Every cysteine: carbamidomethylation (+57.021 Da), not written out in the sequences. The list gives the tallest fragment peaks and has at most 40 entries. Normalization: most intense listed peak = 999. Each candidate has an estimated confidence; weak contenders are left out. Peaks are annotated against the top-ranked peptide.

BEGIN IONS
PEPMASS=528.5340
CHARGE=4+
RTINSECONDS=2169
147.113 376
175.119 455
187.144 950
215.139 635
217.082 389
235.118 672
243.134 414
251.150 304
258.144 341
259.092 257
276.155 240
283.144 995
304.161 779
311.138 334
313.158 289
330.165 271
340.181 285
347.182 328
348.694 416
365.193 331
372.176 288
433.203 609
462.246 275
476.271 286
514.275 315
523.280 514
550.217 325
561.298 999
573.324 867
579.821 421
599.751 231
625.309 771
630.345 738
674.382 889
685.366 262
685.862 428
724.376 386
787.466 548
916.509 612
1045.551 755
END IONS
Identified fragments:
175.119,y1
304.161,y2
433.203,y3
561.298,y4
674.382,y5
787.466,y6
916.509,y7
1045.551,y8
523.280,y8++
579.821,y9++
630.345,y10++
625.309,b5
313.158,b5++
724.376,b6
514.275,y8-H2O++
685.366,y11-H2O++
685.862,y11-NH3++
187.144,TL-CO internal
215.139,TL internal
235.118,PH internal
243.134,LE internal
251.150,HL internal
258.144,KQ[Deamidated] internal
259.092,EE internal
365.193,HLN internal
372.176,LEE internal
462.246,PHLN internal
Sequences that fit:
  YPHLNVQTLEELLKQ[Deamidated]ER, 99%
PTMs: deamidation on Q15
Theoretical neutral mass: 2110.1059 Da
Bond coverage: 12 of 16
Protein match: 8-amino-7-oxononanoate synthase (COPRO5265_1289, B5Y9Z4)

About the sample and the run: The enzyme used for digestion was trypsin. The mass spectrometer used was Q Exactive, with HCD as the fragmentation method.